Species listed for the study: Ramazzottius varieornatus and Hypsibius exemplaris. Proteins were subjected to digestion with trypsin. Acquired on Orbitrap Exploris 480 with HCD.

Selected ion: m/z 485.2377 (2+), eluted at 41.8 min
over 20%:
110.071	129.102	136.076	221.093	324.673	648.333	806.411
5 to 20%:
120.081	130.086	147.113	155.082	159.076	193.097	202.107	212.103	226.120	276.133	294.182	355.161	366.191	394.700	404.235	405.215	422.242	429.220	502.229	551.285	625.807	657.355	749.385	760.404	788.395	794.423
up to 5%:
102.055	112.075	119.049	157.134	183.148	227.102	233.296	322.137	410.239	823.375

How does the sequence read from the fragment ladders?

Precursor (2+) at m/z 485.2377: neutral mass 968.461 Da.

y ions read from the C-terminal end; the starting point is water plus a proton (19.018):
y1 147.113: +128.095 = K
y2 294.182: +147.069 = F
y3 422.242: +128.060 = Q
y4 551.285: +129.043 = E
y5 648.333: +97.048 = P
y6 749.385: +101.052 = T
y7 806.411: +57.026 = G
MH+ exceeds the last y ion by 163.06, corresponding to Y

b-ion ladder, read starting at the N-terminus, from a single proton (1.007):
b2 221.093: +220.086 = a gap that fits G + Y (order open)
b3 322.137: +101.044 = T
b ion 823.375: +501.238 = a stretch that the mass alone does not identify
Taking water and the last b ion from MH+ leaves 128.08 = K

YGTPEQFK is the matched peptide, and its calculated mass is 968.460 Da.

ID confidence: 99%
Fragment annotation: 136.08 [Imm-Y] | 648.33 [y5] | 221.09 [b2] | 129.10 [y1-H2O] | 324.67 [y5++] | 806.41 [y7] | 147.11 [y1] | 120.08 [Imm-F] | 355.16 [int PEQ] | 130.09 [y1-NH3] | 788.40 [y7-H2O] | 394.70 [y7-H2O++] | 366.19 [y6-H2O++] | 193.10 [a2] | 551.29 [y4] | 294.18 [y2] | 405.22 [y3-NH3] | 276.13 [int QF] | 749.39 [y6] | 159.08 [int GT] | 422.24 [y3] | 502.23 [int PEQF] | 322.14 [b3] | 823.38 [b7] | 227.10 [int PE] | 102.06 [Imm-E]